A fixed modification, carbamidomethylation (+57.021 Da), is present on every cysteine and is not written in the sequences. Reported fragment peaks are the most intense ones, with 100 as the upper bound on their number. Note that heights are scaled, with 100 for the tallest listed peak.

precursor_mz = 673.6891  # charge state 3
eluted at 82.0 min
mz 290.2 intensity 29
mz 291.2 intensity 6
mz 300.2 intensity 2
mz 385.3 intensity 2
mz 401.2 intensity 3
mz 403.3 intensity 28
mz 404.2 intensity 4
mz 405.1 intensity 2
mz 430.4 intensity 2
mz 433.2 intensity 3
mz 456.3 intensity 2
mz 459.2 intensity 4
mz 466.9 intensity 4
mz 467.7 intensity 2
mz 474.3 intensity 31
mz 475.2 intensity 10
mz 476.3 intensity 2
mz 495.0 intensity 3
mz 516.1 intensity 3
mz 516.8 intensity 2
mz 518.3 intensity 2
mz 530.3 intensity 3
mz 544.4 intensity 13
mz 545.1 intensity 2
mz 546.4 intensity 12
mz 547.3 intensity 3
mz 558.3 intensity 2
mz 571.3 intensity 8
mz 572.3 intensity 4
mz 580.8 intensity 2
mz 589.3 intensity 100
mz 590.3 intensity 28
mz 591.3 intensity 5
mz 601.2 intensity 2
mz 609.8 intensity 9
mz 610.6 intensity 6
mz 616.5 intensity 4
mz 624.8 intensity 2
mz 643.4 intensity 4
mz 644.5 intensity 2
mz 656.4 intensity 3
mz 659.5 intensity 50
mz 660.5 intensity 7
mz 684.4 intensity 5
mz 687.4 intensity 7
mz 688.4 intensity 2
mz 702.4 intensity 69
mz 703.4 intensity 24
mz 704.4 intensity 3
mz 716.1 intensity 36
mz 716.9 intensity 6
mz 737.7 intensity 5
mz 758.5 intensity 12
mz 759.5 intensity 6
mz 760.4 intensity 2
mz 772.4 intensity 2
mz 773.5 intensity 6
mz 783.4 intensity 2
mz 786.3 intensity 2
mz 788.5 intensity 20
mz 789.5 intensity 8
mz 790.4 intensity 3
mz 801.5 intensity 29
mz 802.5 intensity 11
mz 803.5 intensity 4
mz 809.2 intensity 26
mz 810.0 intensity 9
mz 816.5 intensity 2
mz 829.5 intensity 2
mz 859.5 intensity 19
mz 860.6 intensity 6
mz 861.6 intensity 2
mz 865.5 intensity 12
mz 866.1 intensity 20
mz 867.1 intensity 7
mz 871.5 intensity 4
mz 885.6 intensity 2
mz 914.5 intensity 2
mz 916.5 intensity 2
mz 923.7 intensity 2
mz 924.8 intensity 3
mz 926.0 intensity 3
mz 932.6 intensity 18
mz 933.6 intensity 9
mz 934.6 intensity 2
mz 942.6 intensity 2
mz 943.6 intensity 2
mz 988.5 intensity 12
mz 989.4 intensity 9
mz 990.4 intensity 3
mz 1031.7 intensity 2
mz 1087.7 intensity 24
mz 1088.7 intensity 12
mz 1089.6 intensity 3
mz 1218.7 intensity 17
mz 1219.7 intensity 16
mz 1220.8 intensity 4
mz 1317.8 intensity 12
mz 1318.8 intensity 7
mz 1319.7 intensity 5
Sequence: VADFIELAEVMVLDALDR (high, 99%)
PTMs: none
Precursor mass error: +3.0 ppm
Explained intensity: 78%
Taxon: Cutibacterium granulosum
Stretches of unproven order: V1-F4, E6-L7, D17-R18
Peak assignments:
  290.2 y2
  385.3 y3-H2O
  401.2 y7(2+)
  403.3 y3
  404.2 y3 iso1
  433.2 b4
  474.3 y4
  475.2 y4 iso1
  544.4 b10(2+)
  546.4 b5
  547.3 b5 iso1
  571.3 y5-H2O
  580.8 y10(2+)
  589.3 y5
  590.3 y5 iso1
  609.8 b11(2+)
  616.5 y11(2+)
  659.5 b12(2+)
  684.4 y6-H2O
  702.4 y6
  703.4 y6 iso1
  716.1 b13(2+)
  737.7 y13(2+)
  773.5 b14(2+)
  788.5 b7
  789.5 b7 iso1
  801.5 y7
  802.5 y7 iso1
  809.2 b15(2+)
  859.5 b8
  860.6 b8 iso1
  865.5 b16(2+)
  932.6 y8
  933.6 y8 iso1
  988.5 b9
  989.4 b9 iso1
  1031.7 y9
  1087.7 b10
  1088.7 b10 iso1
  1218.7 b11
  1219.7 b11 iso1
  1317.8 b12
  1318.8 b12 iso1

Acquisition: Species: Cutibacterium granulosum DSM 20700. Enzyme: trypsin. Setup: Orbitrap Fusion Lumos, CID. The fragment scans are low resolution (about ±0.5 m/z).